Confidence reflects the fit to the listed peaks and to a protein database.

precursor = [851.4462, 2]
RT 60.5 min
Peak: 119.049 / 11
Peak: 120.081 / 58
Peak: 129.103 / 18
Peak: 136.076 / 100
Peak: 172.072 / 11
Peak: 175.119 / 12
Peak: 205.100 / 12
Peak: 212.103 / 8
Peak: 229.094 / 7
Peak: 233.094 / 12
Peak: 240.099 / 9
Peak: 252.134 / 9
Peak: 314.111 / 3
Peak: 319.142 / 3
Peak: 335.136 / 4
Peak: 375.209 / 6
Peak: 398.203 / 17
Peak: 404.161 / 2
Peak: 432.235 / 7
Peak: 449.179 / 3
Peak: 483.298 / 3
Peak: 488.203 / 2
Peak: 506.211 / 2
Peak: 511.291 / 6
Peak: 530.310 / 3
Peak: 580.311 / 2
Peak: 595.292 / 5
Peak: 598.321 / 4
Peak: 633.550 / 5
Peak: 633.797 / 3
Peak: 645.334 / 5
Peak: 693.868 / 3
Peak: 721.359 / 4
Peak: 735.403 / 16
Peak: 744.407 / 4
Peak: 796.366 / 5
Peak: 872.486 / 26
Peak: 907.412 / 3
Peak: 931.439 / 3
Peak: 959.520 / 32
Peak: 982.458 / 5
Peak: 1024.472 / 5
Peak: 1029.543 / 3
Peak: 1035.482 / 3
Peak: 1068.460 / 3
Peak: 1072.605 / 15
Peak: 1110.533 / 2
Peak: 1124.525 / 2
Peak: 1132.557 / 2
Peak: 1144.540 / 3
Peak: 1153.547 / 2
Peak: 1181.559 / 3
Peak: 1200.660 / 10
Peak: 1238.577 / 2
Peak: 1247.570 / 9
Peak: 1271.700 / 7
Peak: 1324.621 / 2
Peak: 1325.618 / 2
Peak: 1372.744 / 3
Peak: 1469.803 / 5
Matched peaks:
- y1, 175.119
- a2, 205.100
- b2, 233.094
- internal-PTAQ, 398.203
- internal-PTAQL, 511.291
- internal-PTAQLS, 598.321
- y14 2+, 735.403
- y8, 872.486
- y9, 959.520
- y10, 1072.605
- y11, 1200.660
- y12, 1271.700
- y13, 1372.744
- y14, 1469.803
Potential peptides:
1. TMPTAQLSPTEISAVR [very high]
Mods: none | Chemical formula: C72H124N20O25S | Theoretical neutral mass: 1700.8767 Da | Bonds covered: 8 of 15 | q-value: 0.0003 | From protein: Nucleolar protein 4-like (Nol4l, Q6DIB4) | Location: 451-466 | Organism: Mus musculus | Measured neutral mass: 1700.878 Da | Order not shown by the fragments: T1-M2, P9-V15

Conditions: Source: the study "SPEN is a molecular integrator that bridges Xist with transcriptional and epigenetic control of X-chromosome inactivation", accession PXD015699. Organism of origin: Mus musculus. Proteins were cut into peptides with trypsin. Fragment spectra were generated by HCD and measured on Q Exactive HF-X.